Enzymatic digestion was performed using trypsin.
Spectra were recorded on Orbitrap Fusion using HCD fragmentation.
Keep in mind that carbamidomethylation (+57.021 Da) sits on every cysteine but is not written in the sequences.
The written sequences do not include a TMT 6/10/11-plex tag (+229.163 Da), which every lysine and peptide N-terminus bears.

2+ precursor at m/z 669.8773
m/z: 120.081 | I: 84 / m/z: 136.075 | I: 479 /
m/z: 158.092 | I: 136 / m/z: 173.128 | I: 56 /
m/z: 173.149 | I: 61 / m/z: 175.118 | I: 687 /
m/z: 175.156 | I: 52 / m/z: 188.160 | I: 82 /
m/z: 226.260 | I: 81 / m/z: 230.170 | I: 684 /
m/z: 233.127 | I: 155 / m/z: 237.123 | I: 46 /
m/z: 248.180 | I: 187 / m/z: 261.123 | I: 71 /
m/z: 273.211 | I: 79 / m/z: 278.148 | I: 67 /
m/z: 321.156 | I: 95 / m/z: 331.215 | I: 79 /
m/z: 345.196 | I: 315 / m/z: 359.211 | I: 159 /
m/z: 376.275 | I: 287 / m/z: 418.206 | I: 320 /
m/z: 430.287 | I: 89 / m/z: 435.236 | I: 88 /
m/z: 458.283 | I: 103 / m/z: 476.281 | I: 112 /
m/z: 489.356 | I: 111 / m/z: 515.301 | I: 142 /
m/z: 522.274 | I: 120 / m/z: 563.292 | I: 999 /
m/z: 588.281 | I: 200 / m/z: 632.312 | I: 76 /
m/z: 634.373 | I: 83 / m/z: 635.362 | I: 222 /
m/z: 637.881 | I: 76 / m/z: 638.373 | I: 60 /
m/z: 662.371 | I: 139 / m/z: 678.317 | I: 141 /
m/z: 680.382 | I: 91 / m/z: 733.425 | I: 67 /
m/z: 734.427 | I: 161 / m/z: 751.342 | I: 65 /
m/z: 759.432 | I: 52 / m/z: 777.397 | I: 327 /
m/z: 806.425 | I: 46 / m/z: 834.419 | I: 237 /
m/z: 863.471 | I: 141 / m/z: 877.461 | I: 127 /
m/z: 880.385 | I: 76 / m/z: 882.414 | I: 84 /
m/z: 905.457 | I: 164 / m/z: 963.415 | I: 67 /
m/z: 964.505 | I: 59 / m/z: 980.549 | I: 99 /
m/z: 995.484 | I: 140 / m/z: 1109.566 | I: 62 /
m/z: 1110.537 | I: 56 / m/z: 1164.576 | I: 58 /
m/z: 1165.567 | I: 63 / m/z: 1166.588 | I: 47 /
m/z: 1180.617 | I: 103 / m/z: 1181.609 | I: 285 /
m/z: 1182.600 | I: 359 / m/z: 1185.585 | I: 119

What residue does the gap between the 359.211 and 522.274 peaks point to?
Gap: 163.063 | Match: tyrosine (Y) | Residue mass: 163.063

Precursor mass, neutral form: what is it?
1337.740 Da [(m/z − 1.00728) × 2].

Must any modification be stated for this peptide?
None.

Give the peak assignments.
136.075: immonium Y, 158.092: y1-17, 175.118: y1, 230.170: cleaved tag, 331.215: a1, 359.211: b1, 476.281: y4, 522.274: b2, 635.362: b3, 734.427: b4, 863.471: b5, 964.505: b6, 980.549: y8

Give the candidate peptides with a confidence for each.
#1 EYLVETSLR [confident, 99%]

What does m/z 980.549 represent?
The m/z 980.549 peak is y8, meaning the last 8 residues (YLVETSLR), charge 1+.

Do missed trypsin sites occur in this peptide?
Zero missed sites.

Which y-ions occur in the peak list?
y1, y4 and y8.